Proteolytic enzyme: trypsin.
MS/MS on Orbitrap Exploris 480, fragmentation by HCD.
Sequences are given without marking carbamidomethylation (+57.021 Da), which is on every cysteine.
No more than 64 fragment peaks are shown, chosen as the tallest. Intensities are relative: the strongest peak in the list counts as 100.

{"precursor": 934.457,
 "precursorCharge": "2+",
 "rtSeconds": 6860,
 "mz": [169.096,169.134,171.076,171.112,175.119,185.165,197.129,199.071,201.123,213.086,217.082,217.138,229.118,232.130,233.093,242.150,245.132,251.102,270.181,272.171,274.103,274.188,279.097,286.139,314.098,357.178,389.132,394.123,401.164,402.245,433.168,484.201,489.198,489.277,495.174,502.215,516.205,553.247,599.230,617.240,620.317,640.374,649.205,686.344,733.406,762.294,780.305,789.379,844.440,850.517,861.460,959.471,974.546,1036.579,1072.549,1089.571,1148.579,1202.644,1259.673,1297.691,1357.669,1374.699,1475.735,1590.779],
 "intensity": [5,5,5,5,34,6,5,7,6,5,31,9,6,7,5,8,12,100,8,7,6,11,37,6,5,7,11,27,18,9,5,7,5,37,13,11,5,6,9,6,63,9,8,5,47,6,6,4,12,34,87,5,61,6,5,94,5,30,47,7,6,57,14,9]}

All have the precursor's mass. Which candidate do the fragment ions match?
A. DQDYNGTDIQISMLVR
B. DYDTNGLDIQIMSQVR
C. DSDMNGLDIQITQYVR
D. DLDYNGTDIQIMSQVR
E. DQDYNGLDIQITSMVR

Candidate B. Matched b and y ions stand at 2 for A, 14 for B, 2 for C, 10 for D and 2 for E.

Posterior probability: 0.90
What each peak is: 175.119 is y1 +R, 274.188 is y2 +V, 402.245 is y3 +Q, 489.277 is y4 +S, 620.317 is y5 +M, 733.406 is y6 +I, 861.460 is y7 +Q, 974.546 is y8 +I, 1089.571 is y9 +D, 1202.644 is y10 +L, 1259.673 is y11 +G, 279.097 is b2 +DY, 394.123 is b3 +D, 495.174 is b4 +T, 844.440 is y7-NH3, 1072.549 is y9-NH3, 649.205 is b6-NH3, 762.294 is b7-NH3, 251.102 is a2, 171.112 is internal-GL, 199.071 is internal-DT-H2O, 201.123 is internal-LD-CO, 217.082 is internal-DT, 217.138 is internal-IM-CO, 229.118 is internal-LD, 242.150 is internal-IQ, 245.132 is internal-IM, 286.139 is internal-GLD, 357.178 is internal-DIQ